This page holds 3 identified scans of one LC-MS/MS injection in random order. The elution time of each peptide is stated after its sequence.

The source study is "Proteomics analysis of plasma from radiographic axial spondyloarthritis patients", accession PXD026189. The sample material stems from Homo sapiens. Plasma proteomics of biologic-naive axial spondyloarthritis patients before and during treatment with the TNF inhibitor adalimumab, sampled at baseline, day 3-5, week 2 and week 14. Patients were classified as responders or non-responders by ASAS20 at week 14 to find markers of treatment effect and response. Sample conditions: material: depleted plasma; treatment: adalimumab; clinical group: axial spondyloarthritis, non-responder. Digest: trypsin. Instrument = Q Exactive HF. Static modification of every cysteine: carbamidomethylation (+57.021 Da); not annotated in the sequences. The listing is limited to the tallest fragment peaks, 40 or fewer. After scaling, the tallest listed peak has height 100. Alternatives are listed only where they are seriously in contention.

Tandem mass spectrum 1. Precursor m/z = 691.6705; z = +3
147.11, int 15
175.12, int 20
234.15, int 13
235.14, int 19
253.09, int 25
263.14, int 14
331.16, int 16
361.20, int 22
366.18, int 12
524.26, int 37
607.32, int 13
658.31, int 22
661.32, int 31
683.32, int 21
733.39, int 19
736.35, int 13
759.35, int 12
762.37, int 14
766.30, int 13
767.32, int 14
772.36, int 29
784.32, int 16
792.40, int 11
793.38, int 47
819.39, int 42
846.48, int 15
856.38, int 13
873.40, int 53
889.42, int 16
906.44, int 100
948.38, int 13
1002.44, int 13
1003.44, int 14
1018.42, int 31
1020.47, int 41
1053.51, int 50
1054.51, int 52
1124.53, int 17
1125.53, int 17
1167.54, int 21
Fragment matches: y(1) (147.11) | y(2) (234.15) | y(6) (658.31) | y(7) (772.36) | y(8) (873.40) | y(9) (1020.47) | y(10) (1167.54) | b(2) (253.09) | b(3) (366.18) | b(5) (607.32) | b(7) (793.38) | y(8)-NH3 (856.38) | y(9)-NH3 (1003.44)
What it could be:
#1 N[+0.9840]HLQLEGLFFTNGEHTSK, confident
RT: 65.0 min

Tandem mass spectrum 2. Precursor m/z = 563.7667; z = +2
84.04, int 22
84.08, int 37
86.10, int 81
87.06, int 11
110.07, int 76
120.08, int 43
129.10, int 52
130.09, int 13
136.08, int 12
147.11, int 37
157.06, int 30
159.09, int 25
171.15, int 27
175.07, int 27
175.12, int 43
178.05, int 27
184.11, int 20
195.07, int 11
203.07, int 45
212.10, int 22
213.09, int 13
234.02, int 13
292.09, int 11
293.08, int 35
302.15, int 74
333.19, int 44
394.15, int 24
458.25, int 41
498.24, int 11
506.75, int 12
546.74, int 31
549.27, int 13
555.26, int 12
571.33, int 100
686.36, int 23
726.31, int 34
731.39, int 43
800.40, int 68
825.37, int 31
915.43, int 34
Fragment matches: y(2) (302.15) | y(3) (458.25) | y(4) (571.33) | y(5) (686.36) | y(6) (800.40) | y(7) (915.43) | y(8)++ (506.75) | b(2) (212.10) | b(7) (825.37) | b(2)-NH3 (195.07) | a(1) (87.06) | a(2) (184.11) | internal PD (213.09) | imm L/I (86.10) | imm W (159.09)
What it could be:
#1 NPDNDIRPW, confident
RT: 47.3 min

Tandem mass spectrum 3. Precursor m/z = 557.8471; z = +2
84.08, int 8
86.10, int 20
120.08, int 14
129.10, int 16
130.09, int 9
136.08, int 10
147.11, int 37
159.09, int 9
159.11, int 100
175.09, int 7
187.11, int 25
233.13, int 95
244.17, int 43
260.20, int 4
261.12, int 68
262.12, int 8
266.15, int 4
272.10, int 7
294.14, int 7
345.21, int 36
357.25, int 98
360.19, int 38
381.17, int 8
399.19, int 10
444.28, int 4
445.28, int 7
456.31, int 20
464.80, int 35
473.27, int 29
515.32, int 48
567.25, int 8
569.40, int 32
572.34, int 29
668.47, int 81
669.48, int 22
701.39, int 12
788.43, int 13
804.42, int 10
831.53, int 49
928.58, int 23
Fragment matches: y(1) (147.11) | y(2) (260.20) | y(3) (357.25) | y(4) (456.31) | y(5) (569.40) | y(6) (668.47) | y(7) (831.53) | y(8) (928.58) | y(8)++ (464.80) | b(2) (187.11) | y(1)-H2O (129.10) | y(1)-NH3 (130.09) | b(3)-H2O (266.15) | a(2) (159.11) | internal PY-CO (233.13) | internal PY (261.12) | internal VPY (360.19) | internal PYVI (473.27) | internal PYVIV (572.34) | imm K-NH3 (84.08) | imm L/I (86.10) | imm Y (136.08)
What it could be:
#1 SVPYVIVPLK, confident
RT: 68.2 min